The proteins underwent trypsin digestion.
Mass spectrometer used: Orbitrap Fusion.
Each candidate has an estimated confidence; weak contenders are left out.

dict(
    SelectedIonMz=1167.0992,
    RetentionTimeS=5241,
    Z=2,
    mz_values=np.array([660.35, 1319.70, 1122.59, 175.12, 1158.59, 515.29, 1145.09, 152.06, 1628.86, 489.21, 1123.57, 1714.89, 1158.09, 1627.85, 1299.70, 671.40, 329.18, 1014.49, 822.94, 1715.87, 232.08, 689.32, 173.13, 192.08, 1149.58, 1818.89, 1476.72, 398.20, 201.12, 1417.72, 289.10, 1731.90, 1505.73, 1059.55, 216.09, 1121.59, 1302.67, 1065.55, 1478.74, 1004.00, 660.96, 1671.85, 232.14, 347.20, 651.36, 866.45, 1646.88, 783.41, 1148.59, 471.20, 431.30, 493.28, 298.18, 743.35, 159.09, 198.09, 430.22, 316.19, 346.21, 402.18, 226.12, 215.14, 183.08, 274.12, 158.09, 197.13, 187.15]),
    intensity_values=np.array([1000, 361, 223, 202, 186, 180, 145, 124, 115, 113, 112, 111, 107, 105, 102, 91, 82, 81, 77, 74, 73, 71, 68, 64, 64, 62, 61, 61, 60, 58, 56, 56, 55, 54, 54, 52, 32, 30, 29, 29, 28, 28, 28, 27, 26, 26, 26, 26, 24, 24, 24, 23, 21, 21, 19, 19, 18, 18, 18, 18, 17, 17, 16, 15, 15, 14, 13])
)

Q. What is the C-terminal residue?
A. It is arginine (R).

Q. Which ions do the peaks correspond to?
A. 175.12 y_1; 347.20 y_3; 515.29 y_5; 671.40 y_6; 1319.70 y_12; 660.35 y_12 2+; 822.94 y_15 2+; 1731.90 y_16; 866.45 y_16 2+; 201.12 b_2; 329.18 b_3; 489.21 b_4; 689.32 b_6; 1014.49 b_9; 1818.89 b_16; 158.09 y_1-NH3; 783.41 y_7-NH3; 1059.55 y_9-NH3; 1302.67 y_12-NH3; 1417.72 y_13-NH3; 1627.85 y_15-NH3; 1714.89 y_16-NH3; 471.20 b_4-H2O; 173.13 a_2; 1158.09 p-H2O 2+; 1158.59 p-NH3 2+; 274.12 int C[Carbamidomethyl]I; 289.10 int QC[Carbamidomethyl]; 298.18 int ISP; 402.18 int QC[Carbamidomethyl]I; 1628.86 y_15-NH3 M+1

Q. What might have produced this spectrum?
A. TVQC[Carbamidomethyl]ISPIDGSVYLERPAATR
Confidence: almost certain